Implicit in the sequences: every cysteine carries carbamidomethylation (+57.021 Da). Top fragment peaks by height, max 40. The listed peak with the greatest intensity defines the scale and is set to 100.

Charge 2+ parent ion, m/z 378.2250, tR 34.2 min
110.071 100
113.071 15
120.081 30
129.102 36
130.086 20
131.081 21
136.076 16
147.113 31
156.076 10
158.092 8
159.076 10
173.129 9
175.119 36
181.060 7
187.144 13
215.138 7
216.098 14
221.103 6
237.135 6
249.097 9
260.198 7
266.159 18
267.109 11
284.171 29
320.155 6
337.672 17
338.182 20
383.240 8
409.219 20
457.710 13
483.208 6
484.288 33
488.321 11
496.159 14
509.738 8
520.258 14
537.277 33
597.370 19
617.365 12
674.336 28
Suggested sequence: GTITVHK
Reliability: firm
Not ruled out: none in contention
Mods: none
Formula: C33H58N10O10
Calculated monoisotopic mass: 754.4337 Da
Precursor mass error: +2.3 ppm
Matched intensity: 47%
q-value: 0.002
Protein match: Kinesin-like protein KIF3A (Kif3a, P28741)
Ion assignments: H immonium at 110.071 | y1-H2O at 129.102 | y1-NH3 at 130.086 | a2 at 131.081 | y1 at 147.113 | b2 at 159.076 | y2-H2O at 266.159 | y2 at 284.171 | int TVH at 338.182 | y3 at 383.240 | y4 at 484.288 | y5 at 597.370

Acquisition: Sampled organism(s): Mus musculus. The study asks how changes in global protein synthesis rates alter protein degradation and dilution rates in mammalian cells. It combines live-cell imaging and modelling with label-free proteomics of mouse fibroblasts (NIH/3T3) and mouse embryonic stem cells (CGR8) treated with cycloheximide or DMSO vehicle. Cleavage enzyme: trypsin. Measured on Orbitrap Exploris 480 (HCD).